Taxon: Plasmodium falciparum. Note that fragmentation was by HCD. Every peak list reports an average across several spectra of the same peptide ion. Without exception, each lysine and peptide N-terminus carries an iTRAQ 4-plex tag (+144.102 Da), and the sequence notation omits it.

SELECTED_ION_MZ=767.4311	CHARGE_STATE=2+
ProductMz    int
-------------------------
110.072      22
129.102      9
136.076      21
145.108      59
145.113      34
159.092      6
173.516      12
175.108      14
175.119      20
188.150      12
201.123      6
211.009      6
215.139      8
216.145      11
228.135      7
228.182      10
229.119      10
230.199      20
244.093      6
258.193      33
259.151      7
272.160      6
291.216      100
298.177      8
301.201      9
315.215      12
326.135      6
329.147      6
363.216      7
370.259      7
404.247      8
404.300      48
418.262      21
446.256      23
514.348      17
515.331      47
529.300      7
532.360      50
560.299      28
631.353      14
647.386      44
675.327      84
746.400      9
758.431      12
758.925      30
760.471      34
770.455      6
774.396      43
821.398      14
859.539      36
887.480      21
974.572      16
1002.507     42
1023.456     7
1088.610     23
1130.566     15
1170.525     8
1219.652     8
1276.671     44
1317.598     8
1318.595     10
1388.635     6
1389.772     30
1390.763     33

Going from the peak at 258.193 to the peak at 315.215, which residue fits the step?
The match is glycine (G): gap 57.022, residue mass 57.021.

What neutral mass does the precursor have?
With 1.00728 as the proton mass, (m/z − 1.00728) × 2 = 1532.848 Da.

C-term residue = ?
Lysine, K.

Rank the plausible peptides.
IGMNDVIDQLK - high, 99%

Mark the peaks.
{"intact tag": 145.108, "int ID-CO": 201.123, "int ID": 229.119, "a1": 230.199, "int DQ": 244.093, "b1": 258.193, "y1": 291.216, "b2": 315.215, "int NDV": 329.147, "y2": 404.300, "a3": 418.262, "b3": 446.256, "y3-H2O": 514.348, "y3-NH3": 515.331, "y3": 532.360, "b4": 560.299, "y4": 647.386, "b5": 675.327, "a6": 746.400, "precursor-H2O²⁺": 758.431, "precursor-NH3²⁺": 758.925, "y5": 760.471, "b6": 774.396, "y6": 859.539, "b7": 887.480, "y7": 974.572, "b8": 1002.507, "y8": 1088.610, "b9": 1130.566, "y9": 1219.652, "y10": 1276.671}

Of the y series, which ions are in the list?
y1, y2, y3, y4, y5, y6, y7, y8, y9 and y10.